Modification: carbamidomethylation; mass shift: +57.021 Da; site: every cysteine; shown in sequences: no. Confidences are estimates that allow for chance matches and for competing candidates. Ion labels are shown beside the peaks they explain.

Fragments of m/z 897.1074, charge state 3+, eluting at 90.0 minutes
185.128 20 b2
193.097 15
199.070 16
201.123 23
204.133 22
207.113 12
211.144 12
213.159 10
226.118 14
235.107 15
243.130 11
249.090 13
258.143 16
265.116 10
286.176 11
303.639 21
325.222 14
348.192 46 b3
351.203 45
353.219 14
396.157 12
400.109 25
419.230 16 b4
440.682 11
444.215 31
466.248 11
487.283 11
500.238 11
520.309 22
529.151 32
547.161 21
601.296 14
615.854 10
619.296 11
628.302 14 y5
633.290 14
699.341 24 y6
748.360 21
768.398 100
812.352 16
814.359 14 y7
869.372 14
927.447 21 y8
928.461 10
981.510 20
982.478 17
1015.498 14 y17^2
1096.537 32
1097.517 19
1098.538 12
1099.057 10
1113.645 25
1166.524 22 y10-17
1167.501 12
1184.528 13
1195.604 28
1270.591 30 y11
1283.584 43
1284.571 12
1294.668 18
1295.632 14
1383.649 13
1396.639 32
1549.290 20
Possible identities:
- ALYALQEEM[Oxidation]LQLSQQLDASEQHK [fairly confident, 90%]
Elemental formula: C115H185N31O41S; Theoretical neutral mass: 2688.3065 Da; Cleavages seen: 9 of 22; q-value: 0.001; Residues whose order the peaks leave open: A1-L2, L5-Q6, E7-L12, S13-Q15, S19-K23

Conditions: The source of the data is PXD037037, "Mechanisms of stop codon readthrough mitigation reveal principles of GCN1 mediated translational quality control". The study's record names Caenorhabditis elegans and Homo sapiens. Enzyme used for proteolysis: trypsin. Which instrument and fragmentation? Q Exactive HF and HCD.